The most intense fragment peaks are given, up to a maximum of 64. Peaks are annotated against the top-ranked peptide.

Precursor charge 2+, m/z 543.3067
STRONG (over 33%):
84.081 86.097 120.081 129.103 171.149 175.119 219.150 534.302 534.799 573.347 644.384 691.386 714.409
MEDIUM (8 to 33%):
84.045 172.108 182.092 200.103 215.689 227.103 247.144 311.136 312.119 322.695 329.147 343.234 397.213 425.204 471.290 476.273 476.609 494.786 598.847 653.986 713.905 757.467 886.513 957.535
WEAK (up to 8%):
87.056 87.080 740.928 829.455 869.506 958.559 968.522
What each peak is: [(175.119, "y1 +R"), (573.347, "y5"), (644.384, "y6 +A"), (322.695, "y6^2+"), (757.467, "y7 +L"), (886.513, "y8 +E"), (200.103, "b2 +QA"), (329.147, "b3 +E"), (182.092, "b2-H2O"), (311.136, "b3-H2O"), (312.119, "b3-NH3"), (425.204, "b4-NH3"), (172.108, "a2"), (534.302, "precursor-H2O^2+"), (534.799, "precursor-NH3^2+"), (84.045, "imm E-H2O"), (84.081, "imm K-NH3"), (86.097, "imm L/I")]
Potential peptides:
1) QAELAAQKAR (0.99)
Modifications: none
Calculated monoisotopic mass: 1084.5989 Da
Mass error: -0.1 ppm
Bond coverage: 5 of 9
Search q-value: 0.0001
Protein: Arginine and glutamate-rich protein 1 (Arglu1, Q3UL36)
Protein positions: 179-188
Species: Mus musculus
Order taken from the database: Q1-A2, A6-A9

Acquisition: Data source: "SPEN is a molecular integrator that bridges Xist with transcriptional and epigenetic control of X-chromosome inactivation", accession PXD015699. The sample derives from Mus musculus. Conditions of this sample: material: nuclear extract; extract: GFP-trap immunoprecipitate. Proteins were digested with trypsin. Instrument: Q Exactive HF-X (fragmentation by HCD).